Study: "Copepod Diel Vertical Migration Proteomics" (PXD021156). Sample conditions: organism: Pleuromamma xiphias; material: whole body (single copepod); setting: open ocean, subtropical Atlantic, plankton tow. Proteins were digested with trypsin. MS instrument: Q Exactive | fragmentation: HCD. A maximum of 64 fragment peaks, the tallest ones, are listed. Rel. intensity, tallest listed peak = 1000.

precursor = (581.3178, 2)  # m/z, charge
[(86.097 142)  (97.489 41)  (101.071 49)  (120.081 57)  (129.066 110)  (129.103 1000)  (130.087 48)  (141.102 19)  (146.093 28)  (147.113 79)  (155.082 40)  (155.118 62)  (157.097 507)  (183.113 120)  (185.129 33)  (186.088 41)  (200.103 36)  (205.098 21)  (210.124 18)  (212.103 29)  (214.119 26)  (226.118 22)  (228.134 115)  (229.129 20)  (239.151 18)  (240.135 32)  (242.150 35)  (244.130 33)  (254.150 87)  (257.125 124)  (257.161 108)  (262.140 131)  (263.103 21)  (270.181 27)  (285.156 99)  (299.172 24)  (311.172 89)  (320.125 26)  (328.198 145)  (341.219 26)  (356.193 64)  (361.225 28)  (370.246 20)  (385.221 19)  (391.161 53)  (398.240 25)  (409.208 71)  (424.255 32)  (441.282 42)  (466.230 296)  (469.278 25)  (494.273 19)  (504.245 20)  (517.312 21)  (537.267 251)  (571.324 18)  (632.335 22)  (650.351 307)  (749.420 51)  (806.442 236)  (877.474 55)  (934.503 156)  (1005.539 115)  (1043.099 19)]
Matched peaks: 86.097: imm L/I | 101.071: int AG-CO | 120.081: imm F | 129.066: int AG | 129.103: a2 | 130.087: y1-NH3 | 147.113: y1 | 157.097: b2 | 185.129: int LA | 186.088: int GAG | 200.103: int AGA | 205.098: int GF | 210.124: b3-H2O | 228.134: b3 | 242.150: int LAG | 244.130: y2-H2O | 257.125: int AGAG | 257.161: a4 | 262.140: y2 | 263.103: int FD | 270.181: int GVL | 285.156: b4 | 299.172: int VAGA | 320.125: int GFD | 328.198: a5 | 341.219: int AGVL | 356.193: b5 | 391.161: int AGFD | 409.208: y3 | 466.230: y4 | 494.273: b7-H2O | 537.267: y5 | 632.335: y6-H2O | 650.351: y6 | 749.420: y7 | 806.442: y8 | 877.474: y9 | 934.503: y10 | 1005.539: y11
Potential peptides:
#1 GVAGAGVLAGFDK	secure, 99%
PTMs: none
Monoisotopic mass: 1160.6190 Da
Mass error: +1.8 ppm
Cleavages seen: 11 of 12
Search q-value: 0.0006
Precursor neutral mass: 1160.621 Da